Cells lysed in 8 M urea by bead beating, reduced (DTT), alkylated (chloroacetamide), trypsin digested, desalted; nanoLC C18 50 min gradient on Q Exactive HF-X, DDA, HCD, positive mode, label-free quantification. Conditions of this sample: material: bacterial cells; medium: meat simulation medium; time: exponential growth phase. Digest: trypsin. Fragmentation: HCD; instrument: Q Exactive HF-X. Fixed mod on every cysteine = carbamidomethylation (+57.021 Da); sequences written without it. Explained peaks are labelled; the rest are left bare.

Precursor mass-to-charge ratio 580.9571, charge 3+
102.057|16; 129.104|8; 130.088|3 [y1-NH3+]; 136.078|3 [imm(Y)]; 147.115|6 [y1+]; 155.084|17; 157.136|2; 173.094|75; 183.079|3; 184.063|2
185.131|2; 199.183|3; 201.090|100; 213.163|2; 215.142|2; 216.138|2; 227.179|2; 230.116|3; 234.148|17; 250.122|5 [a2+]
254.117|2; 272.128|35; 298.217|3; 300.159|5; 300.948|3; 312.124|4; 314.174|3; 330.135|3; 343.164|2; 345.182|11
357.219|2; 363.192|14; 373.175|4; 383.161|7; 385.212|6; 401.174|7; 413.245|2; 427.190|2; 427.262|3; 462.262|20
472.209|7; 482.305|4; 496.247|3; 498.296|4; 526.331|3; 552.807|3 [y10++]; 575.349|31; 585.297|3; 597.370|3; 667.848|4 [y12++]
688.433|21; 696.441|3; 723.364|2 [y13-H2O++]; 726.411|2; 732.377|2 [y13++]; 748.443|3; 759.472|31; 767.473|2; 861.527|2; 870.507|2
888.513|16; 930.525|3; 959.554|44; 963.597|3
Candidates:
1) NYETEAQKLTDDSVK, 0.90
Molecular formula: C73H117N19O30 | Backbone bonds with an ion: 4 of 14 | Source protein: Ribosome-recycling factor (frr, A0AAW9K1A7) | Residues: 155-169